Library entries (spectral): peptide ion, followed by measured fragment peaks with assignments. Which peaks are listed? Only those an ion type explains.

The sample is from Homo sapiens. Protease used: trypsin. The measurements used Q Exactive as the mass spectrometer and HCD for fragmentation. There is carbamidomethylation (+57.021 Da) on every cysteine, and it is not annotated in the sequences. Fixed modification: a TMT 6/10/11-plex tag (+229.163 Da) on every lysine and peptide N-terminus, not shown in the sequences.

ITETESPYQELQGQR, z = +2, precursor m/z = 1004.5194
- 101.072 | 8.0 Q immonium
- 112.087 | 6.2 R-NH3 immonium
- 136.076 | 6.1 Y immonium
- 158.093 | 8.2 y1-NH3
- 175.119 | 34.4 y1
- 186.088 | 5.0 int QG
- 230.171 | 100.0 intact tag
- 303.179 | 5.9 y2
- 315.260 | 33.3 a1
- 343.255 | 36.3 b1
- 360.200 | 5.2 y3
- 389.183 | 6.8 int PYQ
- 444.305 | 12.1 b2
- 488.259 | 5.4 y4
- 518.226 | 5.6 int PYQE
- 545.353 | 7.3 a3
- 573.347 | 19.3 b3
- 601.343 | 17.6 y5
- 674.392 | 11.8 b4
- 775.444 | 7.2 a5
- 803.436 | 26.6 b5
- 872.460 | 6.4 b6-H2O
- 890.470 | 27.5 b6
- 995.518 | 9.2 precursor-H2O²⁺
- 1118.561 | 21.6 y9
- 1150.587 | 6.7 b8
- 1205.596 | 22.2 y10
- 1278.634 | 4.6 b9
- 1334.631 | 6.4 y11
- 1407.691 | 6.3 b10
- 1435.688 | 14.1 y12
- 1564.734 | 6.9 y13
- 1665.779 | 26.3 y14
Confidence: near certain, 99%

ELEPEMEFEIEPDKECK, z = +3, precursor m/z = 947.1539
- 102.055 | 14.1 E immonium
- 120.081 | 33.1 F immonium
- 230.171 | 100.0 intact tag
- 331.219 | 12.3 a1
- 359.213 | 25.4 b1
- 376.278 | 55.7 y1
- 472.295 | 21.0 b2
- 511.808 | 17.5 y4²⁺
- 601.342 | 33.0 b3
- 617.847 | 20.8 y6²⁺
- 827.439 | 19.4 b5
- 1087.523 | 18.1 b7
- 1234.693 | 22.0 y6
Confidence: near certain, 99%

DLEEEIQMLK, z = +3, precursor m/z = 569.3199
- 101.071 | 11.1 Q immonium
- 102.055 | 36.6 E immonium
- 104.053 | 6.8 M immonium
- 230.170 | 34.4 intact tag
- 241.081 | 3.5 int EE-H2O
- 242.150 | 3.7 int IQ
- 259.091 | 5.8 int EE
- 345.196 | 14.2 b1
- 376.276 | 82.9 y1
- 430.284 | 3.3 a2
- 458.280 | 15.0 b2
- 489.360 | 54.6 y2
- 559.326 | 7.0 a3
- 587.325 | 37.5 b3
- 620.401 | 43.2 y3
- 688.369 | 14.7 a4
- 716.365 | 53.2 b4
- 731.435 | 16.6 y4-NH3
- 748.460 | 14.2 y4
- 817.414 | 27.9 a5
- 845.409 | 100.0 b5
- 930.498 | 2.3 a6
- 958.482 | 10.3 b6
- 1086.538 | 3.4 b7
Confidence: near certain, 99%

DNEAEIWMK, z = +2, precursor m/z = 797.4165
- 102.055 | 19.6 E immonium
- 159.093 | 9.1 W immonium
- 230.171 | 100.0 intact tag
- 345.199 | 16.1 b1
- 376.277 | 56.4 y1
- 507.318 | 14.5 y2
- 560.296 | 6.6 a3
- 588.275 | 12.3 b3
- 659.321 | 10.4 b4
- 693.399 | 18.2 y3
- 760.364 | 9.7 a5
- 788.357 | 34.2 b5
- 806.483 | 6.4 y4
- 873.448 | 8.4 a6
- 901.448 | 21.9 b6
- 1087.522 | 8.2 b7
- 1249.657 | 5.7 y8
Confidence: very likely, 90%

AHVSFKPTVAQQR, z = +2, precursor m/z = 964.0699
- 110.072 | 5.4 H immonium
- 175.119 | 29.3 y1
- 230.170 | 79.4 intact tag
- 273.213 | 22.5 a1
- 301.208 | 50.5 b1
- 410.272 | 29.6 a2
- 431.239 | 5.5 y3
- 438.267 | 100.0 b2
- 502.277 | 16.7 y4
- 509.345 | 19.4 a3
- 537.335 | 34.8 b3
- 606.361 | 6.1 b4-H2O
- 624.371 | 16.3 b4
- 695.907 | 5.5 y10²⁺
- 745.445 | 5.0 y11²⁺
- 771.449 | 6.8 b5
- 799.442 | 52.9 y7
- 813.972 | 29.1 y12²⁺
- 955.553 | 38.4 precursor-NH3²⁺
- 1128.694 | 10.2 b6
- 1156.712 | 16.7 y8
- 1303.764 | 18.4 y9
- 1390.795 | 75.0 y10
- 1489.856 | 26.8 y11
- 1626.916 | 17.0 y12
Confidence: near certain, 99%

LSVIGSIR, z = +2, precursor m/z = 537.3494
- 112.088 | 8.1 R-NH3 immonium
- 158.093 | 18.7 y1-NH3
- 173.129 | 9.3 int SI-CO
- 175.119 | 64.3 y1
- 201.124 | 6.0 int SI
- 230.171 | 100.0 intact tag
- 240.135 | 6.6 int IGS-H2O
- 258.146 | 4.8 int IGS
- 271.177 | 12.1 y2-NH3
- 288.204 | 6.3 y2
- 315.260 | 18.1 a1
- 343.256 | 24.7 b1
- 358.214 | 4.8 y3-NH3
- 402.293 | 4.2 a2
- 415.232 | 10.5 y4-NH3
- 430.288 | 26.4 b2
- 432.259 | 6.4 y4
- 501.360 | 12.0 a3
- 511.343 | 6.0 b3-H2O
- 528.339 | 9.2 precursor-H2O²⁺
- 529.357 | 45.4 b3
- 545.341 | 7.0 y5
- 642.443 | 20.5 b4
- 699.462 | 33.3 b5
- 731.442 | 36.9 y7
- 758.500 | 15.7 a6
- 768.483 | 17.3 b6-H2O
- 786.493 | 36.9 b6
Confidence: near certain, 99%